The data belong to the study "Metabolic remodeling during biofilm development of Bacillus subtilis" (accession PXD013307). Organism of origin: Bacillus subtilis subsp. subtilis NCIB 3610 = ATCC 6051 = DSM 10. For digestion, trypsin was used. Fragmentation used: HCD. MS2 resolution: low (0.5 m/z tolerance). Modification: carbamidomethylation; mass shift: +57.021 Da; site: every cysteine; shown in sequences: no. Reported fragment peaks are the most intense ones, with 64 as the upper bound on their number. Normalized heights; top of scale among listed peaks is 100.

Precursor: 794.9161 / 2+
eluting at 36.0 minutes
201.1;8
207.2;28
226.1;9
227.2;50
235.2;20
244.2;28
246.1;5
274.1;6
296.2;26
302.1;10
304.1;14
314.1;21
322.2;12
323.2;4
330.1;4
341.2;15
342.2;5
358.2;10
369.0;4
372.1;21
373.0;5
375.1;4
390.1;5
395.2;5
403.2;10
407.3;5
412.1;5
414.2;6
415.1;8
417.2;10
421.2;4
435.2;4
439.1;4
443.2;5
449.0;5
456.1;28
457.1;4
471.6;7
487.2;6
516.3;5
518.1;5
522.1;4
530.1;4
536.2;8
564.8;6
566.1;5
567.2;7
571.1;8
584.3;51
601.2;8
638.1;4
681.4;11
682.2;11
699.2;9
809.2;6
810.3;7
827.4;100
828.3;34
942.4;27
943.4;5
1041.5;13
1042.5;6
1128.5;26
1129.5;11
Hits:
#1 IISFSVDPENDKPK	0.99
Modifications: none
Matched intensity: 59%
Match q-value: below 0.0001
From protein: SCO1 protein homolog (ypmQ, P54178)
Position in protein: 91-104
Protein's organism: Bacillus subtilis
Observed mass: 1587.818 Da
Fragment matches: y2 244.2 | y3 372.1 | y4 487.2 | y5 601.2 | y7 827.4 | y7(2+) 414.2 | y8 942.4 | y8(2+) 471.6 | y9 1041.5 | y10 1128.5 | y10(2+) 564.8 | b2 227.2 | b3 314.1 | y2-18 226.1 | y5-17 584.3 | y7-17 810.3 | b3-18 296.2 | b4-18 443.2 | y3+i 373.0 | y7+i 828.3 | y8+i 943.4 | y9+i 1042.5 | y10+i 1129.5